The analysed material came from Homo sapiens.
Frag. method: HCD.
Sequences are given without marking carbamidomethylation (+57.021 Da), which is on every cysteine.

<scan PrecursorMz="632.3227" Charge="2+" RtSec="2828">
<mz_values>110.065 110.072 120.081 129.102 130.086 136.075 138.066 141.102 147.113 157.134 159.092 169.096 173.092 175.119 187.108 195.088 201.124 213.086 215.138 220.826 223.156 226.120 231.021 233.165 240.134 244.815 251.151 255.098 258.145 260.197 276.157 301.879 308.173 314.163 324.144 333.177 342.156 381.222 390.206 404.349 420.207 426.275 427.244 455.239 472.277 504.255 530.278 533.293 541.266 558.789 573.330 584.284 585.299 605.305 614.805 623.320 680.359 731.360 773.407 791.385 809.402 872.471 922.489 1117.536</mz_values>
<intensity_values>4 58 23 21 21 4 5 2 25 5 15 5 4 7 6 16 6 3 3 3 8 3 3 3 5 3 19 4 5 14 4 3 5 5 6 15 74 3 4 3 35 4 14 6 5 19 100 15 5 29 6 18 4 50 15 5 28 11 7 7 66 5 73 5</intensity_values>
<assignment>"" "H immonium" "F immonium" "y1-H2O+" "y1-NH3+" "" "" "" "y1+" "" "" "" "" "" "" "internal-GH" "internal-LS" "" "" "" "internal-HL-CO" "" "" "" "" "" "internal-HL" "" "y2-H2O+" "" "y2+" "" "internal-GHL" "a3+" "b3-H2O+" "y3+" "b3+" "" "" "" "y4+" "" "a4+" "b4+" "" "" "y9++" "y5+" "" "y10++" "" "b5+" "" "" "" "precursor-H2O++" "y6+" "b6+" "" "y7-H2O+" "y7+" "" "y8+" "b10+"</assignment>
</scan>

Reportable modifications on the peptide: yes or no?
No, nothing to report.

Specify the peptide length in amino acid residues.
A total of 11 residues.

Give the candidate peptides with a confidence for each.
FGHLEFLSGEK - 99%

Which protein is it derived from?
Lysine-rich nucleolar protein 1 (KNOP1, Q1ED39), residues 104 to 114.

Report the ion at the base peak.
The ion y9++ accounts for m/z 530.278: the last 9 residues (HLEFLSGEK), charge 2+.

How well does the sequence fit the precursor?
The error is +1.0 ppm relative to the theoretical m/z of 632.3220.

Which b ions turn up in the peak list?
b3, b4, b5, b6 and b10.